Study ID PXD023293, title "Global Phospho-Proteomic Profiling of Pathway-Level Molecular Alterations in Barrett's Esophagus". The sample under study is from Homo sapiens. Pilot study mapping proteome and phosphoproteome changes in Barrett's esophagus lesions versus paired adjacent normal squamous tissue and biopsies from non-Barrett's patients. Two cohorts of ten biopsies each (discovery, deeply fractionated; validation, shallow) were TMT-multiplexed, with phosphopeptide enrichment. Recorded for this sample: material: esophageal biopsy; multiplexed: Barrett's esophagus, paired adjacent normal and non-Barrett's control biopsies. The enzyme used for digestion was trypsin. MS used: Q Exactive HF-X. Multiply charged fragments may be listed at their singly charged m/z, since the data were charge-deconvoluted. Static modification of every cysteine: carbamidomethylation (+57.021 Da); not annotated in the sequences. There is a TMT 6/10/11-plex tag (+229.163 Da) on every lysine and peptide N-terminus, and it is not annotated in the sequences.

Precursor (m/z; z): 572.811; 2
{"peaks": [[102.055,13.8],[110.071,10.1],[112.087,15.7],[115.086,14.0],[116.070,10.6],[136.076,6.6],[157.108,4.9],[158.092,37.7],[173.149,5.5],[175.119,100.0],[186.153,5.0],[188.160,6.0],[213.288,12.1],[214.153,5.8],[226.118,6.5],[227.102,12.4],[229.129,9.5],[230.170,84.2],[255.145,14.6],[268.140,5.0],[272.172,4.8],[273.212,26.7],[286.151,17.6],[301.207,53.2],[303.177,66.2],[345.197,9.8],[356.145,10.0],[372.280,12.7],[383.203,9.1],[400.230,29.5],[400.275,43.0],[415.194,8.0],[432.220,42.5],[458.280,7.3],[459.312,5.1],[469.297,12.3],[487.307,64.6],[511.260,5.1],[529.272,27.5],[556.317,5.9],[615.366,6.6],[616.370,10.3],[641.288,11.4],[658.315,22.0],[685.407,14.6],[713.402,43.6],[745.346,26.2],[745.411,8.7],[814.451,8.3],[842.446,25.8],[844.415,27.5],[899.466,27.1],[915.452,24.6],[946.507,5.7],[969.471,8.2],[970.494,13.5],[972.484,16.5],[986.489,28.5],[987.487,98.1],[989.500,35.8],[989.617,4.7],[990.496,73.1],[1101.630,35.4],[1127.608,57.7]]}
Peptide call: AVSPEEGAR [secure, 99%]
Explained intensity: 58%; Organism: Homo sapiens; Precursor neutral mass: 1143.607 Da; Order not fixed by the main ion series: P4-E5
Peak labels:
102.055 imm. E
112.087 imm. R-NH3
157.108 y1-H2O+
158.092 y1-NH3+
175.119 y1+
227.102 int(PE)
229.129 y2-NH3+
230.170 whole tag
273.212 a1+
286.151 y3-NH3+
301.207 b1+
303.177 y3+
356.145 int(PEE)
372.280 a2+
400.275 b2+
415.194 y4-NH3+
432.220 y4+
459.312 a3+
469.297 b3-H2O+
487.307 b3+
641.288 y6-NH3+
658.315 y6+
685.407 a5+
713.402 b5+
745.346 y7+
814.451 a6+
842.446 b6+
844.415 y8+
899.466 b7+
970.494 b8+